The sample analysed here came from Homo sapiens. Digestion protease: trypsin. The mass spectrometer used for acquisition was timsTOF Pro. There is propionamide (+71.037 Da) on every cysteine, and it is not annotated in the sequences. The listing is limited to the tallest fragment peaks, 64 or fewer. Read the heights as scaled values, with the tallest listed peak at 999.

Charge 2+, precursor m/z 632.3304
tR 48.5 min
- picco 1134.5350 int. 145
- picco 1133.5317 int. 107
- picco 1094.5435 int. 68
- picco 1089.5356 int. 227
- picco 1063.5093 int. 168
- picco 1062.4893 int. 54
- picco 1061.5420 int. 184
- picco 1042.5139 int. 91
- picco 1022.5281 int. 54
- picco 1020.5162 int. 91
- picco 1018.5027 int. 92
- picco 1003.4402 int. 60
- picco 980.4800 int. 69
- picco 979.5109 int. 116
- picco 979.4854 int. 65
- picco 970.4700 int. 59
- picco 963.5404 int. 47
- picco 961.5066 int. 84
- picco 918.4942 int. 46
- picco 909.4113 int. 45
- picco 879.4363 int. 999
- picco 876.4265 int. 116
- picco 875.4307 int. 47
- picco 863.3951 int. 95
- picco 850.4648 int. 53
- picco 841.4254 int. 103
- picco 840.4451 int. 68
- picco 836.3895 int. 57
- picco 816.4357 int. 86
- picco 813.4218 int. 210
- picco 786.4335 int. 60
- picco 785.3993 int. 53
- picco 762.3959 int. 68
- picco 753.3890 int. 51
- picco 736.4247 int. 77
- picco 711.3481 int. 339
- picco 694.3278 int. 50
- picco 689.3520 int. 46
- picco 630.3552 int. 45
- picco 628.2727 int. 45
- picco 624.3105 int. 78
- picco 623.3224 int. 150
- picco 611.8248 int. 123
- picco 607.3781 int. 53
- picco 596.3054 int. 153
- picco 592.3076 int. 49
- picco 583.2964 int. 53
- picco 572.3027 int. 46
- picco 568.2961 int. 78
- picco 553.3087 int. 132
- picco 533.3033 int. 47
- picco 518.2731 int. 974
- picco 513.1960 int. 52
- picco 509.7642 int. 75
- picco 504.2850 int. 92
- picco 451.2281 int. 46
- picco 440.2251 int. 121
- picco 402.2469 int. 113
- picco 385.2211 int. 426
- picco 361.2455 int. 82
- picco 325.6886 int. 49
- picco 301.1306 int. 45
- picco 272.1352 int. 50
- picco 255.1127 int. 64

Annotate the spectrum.
879.4363	y7
518.2731	y8^2
385.2211	b3
711.3481	y5
1089.5356	b9
813.4218	b7
1061.5420	a9
623.3224	prec-18^2
1134.5350	y9-17 isotope
553.3087	b5
440.2251	y7^2
1133.5317	y9-17
1018.5027	y8-17
509.7642	y8-17^2
272.1352	int DR
694.3278	y5-17
325.6886	b6^2
451.2281	y3

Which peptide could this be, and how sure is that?
IDRPAPYFER
ID confidence: firm, 99%

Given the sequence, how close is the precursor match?
Expected m/z 632.3277; deviation +4.3 ppm.

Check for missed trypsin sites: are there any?
Zero missed sites.

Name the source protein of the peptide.
Band 4.1-like protein 3 (EPB41L3, Q9Y2J2), residues 423 to 432.